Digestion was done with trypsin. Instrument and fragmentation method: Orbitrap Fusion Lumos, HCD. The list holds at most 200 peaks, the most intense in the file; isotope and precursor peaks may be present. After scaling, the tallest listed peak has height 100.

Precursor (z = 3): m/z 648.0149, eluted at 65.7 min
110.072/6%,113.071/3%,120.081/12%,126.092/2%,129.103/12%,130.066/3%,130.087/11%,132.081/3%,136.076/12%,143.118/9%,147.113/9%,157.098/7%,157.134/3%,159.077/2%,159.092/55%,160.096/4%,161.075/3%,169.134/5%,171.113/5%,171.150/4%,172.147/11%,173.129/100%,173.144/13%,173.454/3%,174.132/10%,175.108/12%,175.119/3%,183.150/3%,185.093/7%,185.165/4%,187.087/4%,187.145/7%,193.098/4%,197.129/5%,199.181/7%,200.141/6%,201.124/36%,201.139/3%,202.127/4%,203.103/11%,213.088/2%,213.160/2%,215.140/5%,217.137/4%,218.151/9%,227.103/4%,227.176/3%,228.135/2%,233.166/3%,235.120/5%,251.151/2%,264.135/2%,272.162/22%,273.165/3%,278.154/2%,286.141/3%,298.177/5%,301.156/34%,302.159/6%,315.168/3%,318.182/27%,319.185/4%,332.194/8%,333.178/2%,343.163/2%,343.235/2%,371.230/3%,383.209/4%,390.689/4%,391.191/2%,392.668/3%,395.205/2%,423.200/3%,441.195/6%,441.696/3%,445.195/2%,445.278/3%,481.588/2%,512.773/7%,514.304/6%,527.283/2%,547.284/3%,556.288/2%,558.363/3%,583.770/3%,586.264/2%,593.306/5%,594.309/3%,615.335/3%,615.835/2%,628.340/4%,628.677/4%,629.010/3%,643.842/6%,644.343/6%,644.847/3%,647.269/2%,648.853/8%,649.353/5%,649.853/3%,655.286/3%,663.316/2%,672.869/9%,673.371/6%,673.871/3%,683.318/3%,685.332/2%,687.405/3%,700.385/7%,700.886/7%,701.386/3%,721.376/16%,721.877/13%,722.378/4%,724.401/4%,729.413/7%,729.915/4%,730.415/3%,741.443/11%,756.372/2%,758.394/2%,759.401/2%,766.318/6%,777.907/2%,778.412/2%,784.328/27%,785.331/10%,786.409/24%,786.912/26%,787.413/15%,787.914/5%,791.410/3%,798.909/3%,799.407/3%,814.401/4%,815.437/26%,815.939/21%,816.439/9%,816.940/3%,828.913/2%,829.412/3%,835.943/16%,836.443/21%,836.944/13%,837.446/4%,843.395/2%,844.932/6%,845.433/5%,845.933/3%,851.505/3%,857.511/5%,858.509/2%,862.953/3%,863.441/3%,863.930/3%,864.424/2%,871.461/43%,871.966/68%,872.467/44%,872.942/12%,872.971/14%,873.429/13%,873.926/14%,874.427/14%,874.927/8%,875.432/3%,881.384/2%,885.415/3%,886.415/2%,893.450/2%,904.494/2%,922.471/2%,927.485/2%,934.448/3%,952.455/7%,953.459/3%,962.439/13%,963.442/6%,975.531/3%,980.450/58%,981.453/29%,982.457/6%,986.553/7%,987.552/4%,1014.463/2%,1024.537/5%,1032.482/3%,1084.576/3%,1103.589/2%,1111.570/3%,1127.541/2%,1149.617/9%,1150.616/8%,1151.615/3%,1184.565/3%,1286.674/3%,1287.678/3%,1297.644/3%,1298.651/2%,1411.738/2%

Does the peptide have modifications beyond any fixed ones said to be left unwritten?
No, none to report.

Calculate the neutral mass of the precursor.
1941.023 Da, i.e. (m/z − 1.00728) × 3.

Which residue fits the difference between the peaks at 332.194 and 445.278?
Spacing 113.084 -> leucine or isoleucine (L/I), residue mass 113.084.

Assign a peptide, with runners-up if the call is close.
SLAVGDLHYEGLELINAK, 99%

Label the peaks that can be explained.
147.11 = y1, 218.15 = y2, 332.19 = y3, 445.28 = y4, 558.36 = y5, 687.41 = y6, 857.51 = y8, 986.55 = y9, 1149.62 = y10, 1286.67 = y11, 643.84 = y11++, 700.39 = y12++, 786.41 = y14++, 835.94 = y15++, 871.46 = y16++, 201.12 = b2, 272.16 = b3, 371.23 = b4, 862.95 = b16++, 129.10 = y1-H2O, 130.09 = y1-NH3, 200.14 = y2-H2O, 315.17 = y3-NH3, 173.13 = a2, 343.24 = a4, 228.14 = int AVG, 286.14 = int GDL, 343.16 = int AVGD, 423.20 = int GDLH, 110.07 = immonium H, 136.08 = immonium Y, 174.13 = a2 13C, 202.13 = b2 13C, 273.17 = b3 13C, 644.34 = y11++ 13C, 644.85 = y11++ 13C2, 700.89 = y12++ 13C, 701.39 = y12++ 13C2, 786.91 = y14++ 13C, 787.41 = y14++ 13C2, 787.91 = y14++ 13C3, 836.44 = y15++ 13C, 836.94 = y15++ 13C2, 837.45 = y15++ 13C3, 858.51 = y8 13C, 871.97 = y16++ 13C, 872.47 = y16++ 13C2, 872.97 = y16++ 13C3, 987.55 = y9 13C, 1150.62 = y10 13C, 1151.62 = y10 13C2, 1287.68 = y11 13C

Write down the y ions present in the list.
y1, y2, y3, y4, y5, y6, y8, y9, y10, y11, y12, y14, y15 and y16.